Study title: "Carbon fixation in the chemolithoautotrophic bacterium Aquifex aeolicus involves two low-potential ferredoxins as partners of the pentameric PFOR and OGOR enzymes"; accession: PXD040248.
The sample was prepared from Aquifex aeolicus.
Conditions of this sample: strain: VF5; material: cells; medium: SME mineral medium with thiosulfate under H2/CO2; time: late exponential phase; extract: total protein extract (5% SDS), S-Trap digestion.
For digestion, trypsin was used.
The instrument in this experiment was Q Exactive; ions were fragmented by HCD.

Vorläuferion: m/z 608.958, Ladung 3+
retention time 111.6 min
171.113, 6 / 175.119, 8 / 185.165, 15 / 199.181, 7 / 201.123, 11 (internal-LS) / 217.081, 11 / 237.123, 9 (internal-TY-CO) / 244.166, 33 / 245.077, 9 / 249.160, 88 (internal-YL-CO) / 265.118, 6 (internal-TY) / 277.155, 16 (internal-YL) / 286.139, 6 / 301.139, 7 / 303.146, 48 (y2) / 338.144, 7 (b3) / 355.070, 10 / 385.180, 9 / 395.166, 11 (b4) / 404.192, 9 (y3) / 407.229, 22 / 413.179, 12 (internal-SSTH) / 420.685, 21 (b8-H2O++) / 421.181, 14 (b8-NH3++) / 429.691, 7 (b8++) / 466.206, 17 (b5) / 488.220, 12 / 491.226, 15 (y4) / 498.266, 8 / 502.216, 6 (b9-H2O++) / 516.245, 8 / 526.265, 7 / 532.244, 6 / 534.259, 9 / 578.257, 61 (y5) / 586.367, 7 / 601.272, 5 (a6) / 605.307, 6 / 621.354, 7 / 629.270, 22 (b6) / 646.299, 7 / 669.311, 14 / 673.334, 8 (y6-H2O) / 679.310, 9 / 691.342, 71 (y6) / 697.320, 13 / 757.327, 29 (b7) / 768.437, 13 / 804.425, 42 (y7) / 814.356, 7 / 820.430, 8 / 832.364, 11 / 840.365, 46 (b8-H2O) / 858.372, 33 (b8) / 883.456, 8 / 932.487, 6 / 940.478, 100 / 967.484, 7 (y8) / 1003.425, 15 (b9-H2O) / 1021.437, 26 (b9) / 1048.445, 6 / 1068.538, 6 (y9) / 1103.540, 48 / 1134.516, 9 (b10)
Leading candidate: AEHGAYQTYLLSSTHF - 99%
Chemical formula: C83H117N21O26; Intensity explained: 59%; Backbone bonds with an ion: 12 of 15; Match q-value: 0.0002; Protein: Uncharacterized protein aq_545 (aq_545, O66822); Taxon: Aquifex aeolicus; Peptide ends: one end was not made by the enzyme; Order taken from the database: A1-H3, H15-F16